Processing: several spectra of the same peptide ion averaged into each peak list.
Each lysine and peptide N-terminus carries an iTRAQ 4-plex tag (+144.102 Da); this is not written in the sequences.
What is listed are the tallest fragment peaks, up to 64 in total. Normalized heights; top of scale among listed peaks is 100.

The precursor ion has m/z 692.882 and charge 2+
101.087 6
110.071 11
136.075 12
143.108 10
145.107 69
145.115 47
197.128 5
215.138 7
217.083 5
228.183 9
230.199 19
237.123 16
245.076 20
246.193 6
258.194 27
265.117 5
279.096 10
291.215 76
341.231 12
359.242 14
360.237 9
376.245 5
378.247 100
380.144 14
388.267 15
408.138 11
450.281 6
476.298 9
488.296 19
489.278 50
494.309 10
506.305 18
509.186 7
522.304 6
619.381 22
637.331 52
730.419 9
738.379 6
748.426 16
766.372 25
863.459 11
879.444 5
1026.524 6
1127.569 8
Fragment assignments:
291.215,y(1)
378.247,y(2)
506.305,y(3)
619.381,y(4)
748.426,y(5)
863.459,y(6)
1026.524,y(7)
1127.569,y(8)
258.194,b(1)
359.242,b(2)
522.304,b(3)
637.331,b(4)
766.372,b(5)
360.237,y(2)-H2O
488.296,y(3)-H2O
489.278,y(3)-NH3
730.419,y(5)-H2O
341.231,b(2)-H2O
230.199,a(1)
494.309,a(3)
738.379,a(5)
217.083,int. DE-CO
237.123,int. TY-CO
245.076,int. DE
265.117,int. TY
279.096,int. YD
380.144,int. TYD
408.138,int. YDE
509.186,int. TYDE
136.075,Y immonium
145.107,whole tag
Rank 1: LTYDEIQSK (confidence 99%)
Theoretical neutral mass: 1383.7489 Da
Bond coverage: 8 of 8
Order not fixed by the main ion series: none

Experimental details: The biological material was derived from Arabidopsis thaliana. Peptide fragmentation: HCD.